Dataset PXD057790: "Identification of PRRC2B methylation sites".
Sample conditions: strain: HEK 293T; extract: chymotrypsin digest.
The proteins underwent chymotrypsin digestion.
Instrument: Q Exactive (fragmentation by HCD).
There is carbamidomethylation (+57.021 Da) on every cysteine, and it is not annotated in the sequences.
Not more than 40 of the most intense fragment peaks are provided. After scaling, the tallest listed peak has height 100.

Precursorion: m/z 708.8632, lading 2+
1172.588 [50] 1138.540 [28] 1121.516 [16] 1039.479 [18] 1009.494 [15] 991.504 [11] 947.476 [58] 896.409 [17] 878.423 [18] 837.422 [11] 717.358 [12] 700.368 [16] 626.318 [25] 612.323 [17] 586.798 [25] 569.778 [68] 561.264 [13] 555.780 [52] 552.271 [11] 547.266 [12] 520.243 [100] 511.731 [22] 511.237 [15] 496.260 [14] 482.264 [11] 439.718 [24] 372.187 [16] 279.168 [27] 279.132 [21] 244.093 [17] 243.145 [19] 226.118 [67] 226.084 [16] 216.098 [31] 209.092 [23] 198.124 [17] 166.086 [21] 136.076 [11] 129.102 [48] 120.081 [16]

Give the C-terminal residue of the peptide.
Phenylalanine, symbol F.

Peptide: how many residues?
Residues: 12.

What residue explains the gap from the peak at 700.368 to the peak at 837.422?
Delta = 137.054; match: histidine (H) (residue mass 137.059).

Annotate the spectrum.
166.086 [y1 +F], 279.168 [y2 +L], 717.358 [y6], 243.145 [b2 +NK], 372.187 [b3 +E], 700.368 [b6 +TVQ], 837.422 [b7 +H], 1039.479 [b9 +SD], 520.243 [b9(2+)], 1138.540 [b10 +V], 569.778 [b10(2+)], 626.318 [b11(2+) +L], 226.118 [b2-NH3], 511.237 [b9-H2O(2+)], 511.731 [b9-NH3(2+)], 1121.516 [b10-NH3], 561.264 [b10-NH3(2+)], 120.081 [imm F]

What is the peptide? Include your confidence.
NKETVQHSDVLF
Posterior probability: 0.90

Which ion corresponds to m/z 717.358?
The signal at m/z 717.358 is annotated y6: the last 6 residues (HSDVLF), charge 1+.

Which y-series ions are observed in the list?
y1, y2 and y6.

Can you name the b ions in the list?
b2, b3, b6, b7, b9, b10 and b11.

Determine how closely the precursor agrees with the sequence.
The calculated m/z comes out at 708.8595, for an error of +5.2 ppm.